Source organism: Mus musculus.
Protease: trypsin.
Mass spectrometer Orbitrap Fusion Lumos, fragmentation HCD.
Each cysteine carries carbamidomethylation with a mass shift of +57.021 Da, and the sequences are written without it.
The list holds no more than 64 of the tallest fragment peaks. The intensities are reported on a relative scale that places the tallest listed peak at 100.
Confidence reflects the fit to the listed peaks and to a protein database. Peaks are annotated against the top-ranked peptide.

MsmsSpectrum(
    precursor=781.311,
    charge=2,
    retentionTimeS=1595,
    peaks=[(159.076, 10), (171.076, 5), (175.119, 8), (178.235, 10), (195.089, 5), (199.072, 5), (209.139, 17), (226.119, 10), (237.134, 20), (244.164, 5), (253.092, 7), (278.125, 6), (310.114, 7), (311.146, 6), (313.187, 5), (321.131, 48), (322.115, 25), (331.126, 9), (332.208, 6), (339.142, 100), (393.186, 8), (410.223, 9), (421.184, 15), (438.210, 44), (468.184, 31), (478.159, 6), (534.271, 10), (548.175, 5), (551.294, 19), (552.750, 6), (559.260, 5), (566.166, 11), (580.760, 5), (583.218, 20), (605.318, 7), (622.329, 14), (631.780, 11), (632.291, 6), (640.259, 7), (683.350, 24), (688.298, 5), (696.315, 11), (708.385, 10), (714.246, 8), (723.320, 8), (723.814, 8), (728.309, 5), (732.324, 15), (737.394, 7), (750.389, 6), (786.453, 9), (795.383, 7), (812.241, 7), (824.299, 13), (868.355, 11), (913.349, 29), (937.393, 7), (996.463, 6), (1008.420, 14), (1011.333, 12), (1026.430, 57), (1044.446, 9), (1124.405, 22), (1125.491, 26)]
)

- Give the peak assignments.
  566.166: y5 | 812.241: y7 | 1011.333: y9 | 1124.405: y10 | 339.142: b3 | 438.210: b4 | 551.294: b5 | 622.329: b6 | 750.389: b7 | 996.463: b9 | 159.076: y2-H3PO4 | 331.126: y4-H3PO4 | 468.184: y5-H3PO4 | 583.218: y6-H3PO4 | 714.246: y7-H3PO4 | 913.349: y9-H3PO4 | 1026.430: y10-H3PO4 | 1125.491: y11-H3PO4 | 631.780: y12-H3PO4 2+ | 321.131: b3-H2O | 322.115: b3-NH3 | 421.184: b4-NH3 | 534.271: b5-NH3 | 311.146: a3 | 732.324: prec-H3PO4 2+ | 195.089: int HG | 209.139: int HV-CO | 237.134: int HV | 253.092: int DH | 310.114: int DHG | 313.187: int LAQ

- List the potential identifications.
  SNHVLAQMDHGDS(+79.97)A
Probability: 99%

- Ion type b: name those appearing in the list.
  b3, b4, b5, b6, b7 and b9.